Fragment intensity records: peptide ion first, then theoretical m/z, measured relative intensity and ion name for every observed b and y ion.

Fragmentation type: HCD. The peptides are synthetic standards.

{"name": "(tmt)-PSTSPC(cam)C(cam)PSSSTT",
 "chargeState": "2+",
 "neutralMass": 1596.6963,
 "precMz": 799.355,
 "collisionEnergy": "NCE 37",
 "mz": [120.066, 221.113, 414.255, 515.303, 579.262, 602.335, 739.293, 859.418, 1019.449, 1203.534, 1290.566, 1377.598],
 "intensity": [50, 110, 100, 240, 170, 999, 20, 509, 669, 90, 50, 20],
 "ann": ["y1", "y2", "b2", "b3", "y6", "b4", "y7", "b6", "b7", "b9", "b10", "b11"]}

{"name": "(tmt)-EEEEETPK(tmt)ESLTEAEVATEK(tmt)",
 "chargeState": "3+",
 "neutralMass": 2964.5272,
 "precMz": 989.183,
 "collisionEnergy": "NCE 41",
 "mz": [359.213, 376.276, 488.255, 505.318, 606.366, 617.298, 677.403, 715.874, 746.341, 776.472, 780.396, 823.912, 875.383, 880.454, 905.514, 976.431, 995.499, 1031.017, 1095.539, 1105.594, 1206.641],
 "intensity": [529, 999, 420, 420, 549, 470, 639, 240, 589, 310, 260, 350, 669, 130, 200, 470, 280, 130, 180, 90, 120],
 "ann": ["b1", "y1", "b2", "y2", "y3", "b3", "y4", "b8++", "b4", "y5", "b9++", "b10++", "b5", "b11++", "y6", "b6", "b13++", "b14++", "b15++", "y8", "y9"]}

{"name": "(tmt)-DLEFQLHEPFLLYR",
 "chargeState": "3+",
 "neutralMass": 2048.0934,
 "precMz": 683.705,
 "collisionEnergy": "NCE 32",
 "mz": [175.119, 338.182, 345.197, 404.739, 451.266, 458.281, 537.790, 556.801, 564.350, 587.324, 594.332, 621.322, 669.848, 711.419, 731.896, 734.392, 743.382, 799.924, 808.472, 852.959, 856.466, 862.451, 937.514, 975.535, 1074.573, 1112.594, 1187.657, 1241.636],
 "intensity": [70, 20, 20, 20, 20, 40, 120, 280, 30, 260, 30, 410, 20, 30, 20, 160, 40, 50, 999, 10, 40, 430, 340, 440, 200, 10, 50, 10],
 "ann": ["y1", "y2", "b1", "y6++", "y3", "b2", "y8++", "b7++", "y4", "b3", "y9++", "b8++", "b9++", "y5", "y11++", "b4", "b10++", "b11++", "y6", "y13++", "b12++", "b5", "y7", "b6", "y8", "b7", "y9", "b8"]}

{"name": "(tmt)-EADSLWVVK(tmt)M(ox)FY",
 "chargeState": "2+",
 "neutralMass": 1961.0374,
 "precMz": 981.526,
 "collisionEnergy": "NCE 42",
 "mz": [182.081, 359.213, 430.250, 545.277, 632.309, 743.937, 745.393, 802.423, 833.443, 931.472, 1030.541, 1129.609, 1330.743],
 "intensity": [10, 350, 150, 999, 709, 210, 959, 60, 20, 749, 480, 190, 30],
 "ann": ["y1", "b1", "b2", "b3", "b4", "b9++", "b5", "y11++", "y4", "b6", "b7", "b8", "y8"]}